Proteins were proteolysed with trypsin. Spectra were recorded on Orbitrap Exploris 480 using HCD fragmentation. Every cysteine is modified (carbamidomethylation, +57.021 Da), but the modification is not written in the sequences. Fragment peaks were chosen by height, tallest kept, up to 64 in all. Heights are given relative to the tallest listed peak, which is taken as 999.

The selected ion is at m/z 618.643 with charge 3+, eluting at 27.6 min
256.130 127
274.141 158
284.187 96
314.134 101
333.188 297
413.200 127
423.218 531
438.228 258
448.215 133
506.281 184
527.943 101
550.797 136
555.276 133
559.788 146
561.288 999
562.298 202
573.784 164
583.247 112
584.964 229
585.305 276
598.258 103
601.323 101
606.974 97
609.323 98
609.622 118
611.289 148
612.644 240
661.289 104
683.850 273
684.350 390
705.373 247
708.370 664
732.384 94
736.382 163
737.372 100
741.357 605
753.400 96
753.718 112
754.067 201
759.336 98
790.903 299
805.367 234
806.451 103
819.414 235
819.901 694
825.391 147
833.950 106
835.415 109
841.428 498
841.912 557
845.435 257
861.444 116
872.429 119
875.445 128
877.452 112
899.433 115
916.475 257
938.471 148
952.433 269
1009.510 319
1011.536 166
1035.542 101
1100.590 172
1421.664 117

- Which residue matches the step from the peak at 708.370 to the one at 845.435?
  Observed 137.065, residue mass 137.059, matched to histidine (H).

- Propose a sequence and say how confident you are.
  TATVDHEALAHFLDSAR
ID confidence: 0.99

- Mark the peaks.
  256.130 b3-H2O | 274.141 b3 | 333.188 y3 | 413.200 b8++ | 423.218 y7++ | 448.215 y4 | 506.281 y9-H2O++ | 550.797 y10++ | 561.288 y15+++ | 573.784 b11++ | 584.964 y16+++ | 612.644 precursor-H2O+++ | 683.850 y12++ | 684.350 y12++ M+1 | 708.370 y6 | 741.357 y13++ | 790.903 y14++ | 825.391 b8 | 841.428 y15++ | 845.435 y7 | 899.433 y8-NH3 | 916.475 y8 | 938.471 b9 | 1009.510 b10 | 1011.536 y9-H2O | 1100.590 y10